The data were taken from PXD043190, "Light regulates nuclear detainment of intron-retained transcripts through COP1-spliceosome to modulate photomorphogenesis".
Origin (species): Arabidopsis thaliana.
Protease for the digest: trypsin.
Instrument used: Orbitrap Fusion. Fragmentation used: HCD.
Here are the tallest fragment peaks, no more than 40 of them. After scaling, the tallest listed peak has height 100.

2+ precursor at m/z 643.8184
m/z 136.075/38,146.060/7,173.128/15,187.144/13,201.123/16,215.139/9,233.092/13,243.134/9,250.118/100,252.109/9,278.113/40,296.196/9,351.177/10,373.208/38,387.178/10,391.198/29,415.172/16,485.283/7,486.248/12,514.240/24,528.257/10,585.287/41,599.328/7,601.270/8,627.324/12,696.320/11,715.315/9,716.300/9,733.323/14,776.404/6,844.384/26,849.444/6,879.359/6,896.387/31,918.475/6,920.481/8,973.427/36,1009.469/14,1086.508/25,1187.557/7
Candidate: VTIEMQPDPEK
Assignment confidence: secure, 99%
Other candidates: nothing close
Modifications: none | Molecular formula: C55H91N13O20S | Precursor error: -0.1 ppm | Explained intensity: 31% | Backbone bonds with an ion: 6 of 10 | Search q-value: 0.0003 | Order not fixed by the main ion series: M5-Q6, P7-D8, P9-K11
Identified fragments:
585.29: y5+
373.21: y3+
973.43: y8+
844.38: y7+
1086.51: y9+
201.12: b2+
173.13: a2+
696.32: y6-NH3+
296.20: b3-H2O+
1187.56: y10+